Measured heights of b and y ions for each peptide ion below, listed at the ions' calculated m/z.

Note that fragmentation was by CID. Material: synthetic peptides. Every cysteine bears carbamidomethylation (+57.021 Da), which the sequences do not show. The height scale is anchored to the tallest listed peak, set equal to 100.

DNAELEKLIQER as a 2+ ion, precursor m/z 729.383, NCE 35
1283.648   5 b11
1228.690   4 y10
1157.652   13 y9
1154.605   3 b10
1028.610   50 y8
1026.547   13 b9
915.526   63 y7
913.463   17 b8
800.378   3 b7
786.483   58 y6
672.284   100 b6
658.388   63 y5
614.848   25 y10 2+
579.330   13 y9 2+
545.304   48 y4
543.241   6 b5
514.809   9 y8 2+
513.777   1 b9 2+
458.267   1 y7 2+
432.220   24 y3
430.157   10 b4
393.745   2 y6 2+
304.162   6 y2
301.114   7 b3
230.077   7 b2

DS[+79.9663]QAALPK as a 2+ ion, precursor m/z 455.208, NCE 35
763.302   1 b7
666.249   11 b6
627.382   9 y6
553.165   12 b5
499.324   15 y5
482.128   9 b4
428.287   20 y4
411.091   3 b3
397.694   36 y7 2+
357.250   65 y3
314.195   3 y6 2+
283.033   5 b2
244.166   100 y2
147.113   4 y1

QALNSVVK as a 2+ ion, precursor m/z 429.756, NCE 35
730.446   5 y7
712.399   5 b7
659.409   50 y6
546.325   100 y5
365.727   8 y7 2+
345.250   21 y3
330.208   61 y6 2+
313.187   5 b3
246.181   61 y2
200.103   16 b2
147.113   79 y1

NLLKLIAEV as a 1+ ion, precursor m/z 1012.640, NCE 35
895.561   100 b8
785.513   6 y7
766.519   53 b7
695.481   60 b6
672.429   9 y6
582.397   30 b5
544.334   1 y5
469.313   6 b4
341.218   14 b3

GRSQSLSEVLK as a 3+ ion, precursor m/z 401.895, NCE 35
775.456   4 y7
688.424   9 y6
629.337   4 b6
575.340   100 y5
573.828   2 y10 2+
529.285   7 b10 2+
516.253   7 b5
488.308   20 y4
472.743   5 b9 2+
429.220   4 b4
388.232   4 y7 2+
359.265   5 y3
358.688   5 b7 2+
344.716   11 y6 2+
315.172   66 b6 2+
301.162   25 b3
288.174   12 y5 2+
260.197   5 y2
258.630   9 b5 2+
215.114   2 b4 2+
147.113   4 y1

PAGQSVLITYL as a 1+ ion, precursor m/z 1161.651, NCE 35
1030.557   89 b10
993.562   3 y9
867.493   69 b9
766.446   100 b8
721.449   6 y6
653.362   52 b7
540.278   13 b6
441.209   8 b5
354.177   44 b4